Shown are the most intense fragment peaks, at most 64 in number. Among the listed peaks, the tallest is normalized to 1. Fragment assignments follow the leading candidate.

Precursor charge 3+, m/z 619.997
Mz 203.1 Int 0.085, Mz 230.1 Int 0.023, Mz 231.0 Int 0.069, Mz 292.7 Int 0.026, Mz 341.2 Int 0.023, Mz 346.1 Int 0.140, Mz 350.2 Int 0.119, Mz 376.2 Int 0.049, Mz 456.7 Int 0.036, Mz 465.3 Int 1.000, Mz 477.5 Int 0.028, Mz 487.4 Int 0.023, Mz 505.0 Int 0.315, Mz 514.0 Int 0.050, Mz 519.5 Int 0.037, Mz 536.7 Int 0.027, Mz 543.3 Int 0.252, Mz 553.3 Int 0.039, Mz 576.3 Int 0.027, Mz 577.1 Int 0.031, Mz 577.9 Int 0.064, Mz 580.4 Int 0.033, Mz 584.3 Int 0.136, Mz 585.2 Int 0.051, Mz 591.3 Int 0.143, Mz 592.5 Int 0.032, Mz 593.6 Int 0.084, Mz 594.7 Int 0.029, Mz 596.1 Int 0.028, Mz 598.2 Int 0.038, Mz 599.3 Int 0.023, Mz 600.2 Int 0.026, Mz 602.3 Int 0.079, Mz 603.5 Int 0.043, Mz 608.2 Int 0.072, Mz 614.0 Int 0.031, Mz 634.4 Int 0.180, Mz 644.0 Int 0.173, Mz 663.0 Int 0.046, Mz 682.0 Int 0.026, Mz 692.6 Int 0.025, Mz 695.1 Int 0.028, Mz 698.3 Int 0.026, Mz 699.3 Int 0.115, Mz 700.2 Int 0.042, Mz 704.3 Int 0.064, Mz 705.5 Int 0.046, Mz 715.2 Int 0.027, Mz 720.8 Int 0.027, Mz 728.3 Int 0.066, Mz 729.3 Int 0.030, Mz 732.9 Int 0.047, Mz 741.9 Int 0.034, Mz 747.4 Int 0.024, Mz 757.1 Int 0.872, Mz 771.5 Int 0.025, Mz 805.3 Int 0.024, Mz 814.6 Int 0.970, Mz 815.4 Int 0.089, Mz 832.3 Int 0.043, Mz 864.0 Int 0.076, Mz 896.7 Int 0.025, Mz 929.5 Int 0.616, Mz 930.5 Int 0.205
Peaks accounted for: y5 = 591.3, y6 = 704.3, y9++ = 644.0, y11++ = 757.1, y12++ = 814.6, y12+++ = 543.3, y13++ = 864.0, b2 = 231.0, b3 = 346.1, b9++ = 634.4, y10-H2O++ = 699.3, a2 = 203.1, y8++ or b6++ = 465.3, y11+++ or b7-H2O++ = 505.0, y8 or b6 = 929.5, y5 M+1 = 592.5
Best hit: MVDPEK(tmt)PQLGMIDR (confidence 99%)
Chemical formula: C77[13C]4H137N20[15N]O24S2 | Theoretical neutral mass: 1856.9691 Da | Matched intensity: 70% | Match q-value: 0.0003 | Species: Homo sapiens | Neutral mass: 1856.969 Da | Residues whose order the peaks leave open: P4-E5, K6-Q8, G10-R14

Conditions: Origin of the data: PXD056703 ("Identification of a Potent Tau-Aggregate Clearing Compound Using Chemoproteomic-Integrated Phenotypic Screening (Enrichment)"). Source organism: Homo sapiens. The sample: strain: SH-SY5Y; material: cell lysate; extract: streptavidin enrichment of probe-labelled proteins. The sample was digested using trypsin. For these measurements the instrument was Orbitrap Fusion Lumos and fragmentation was done by CID. Fragment masses are of low resolution, good to about 0.5 m/z.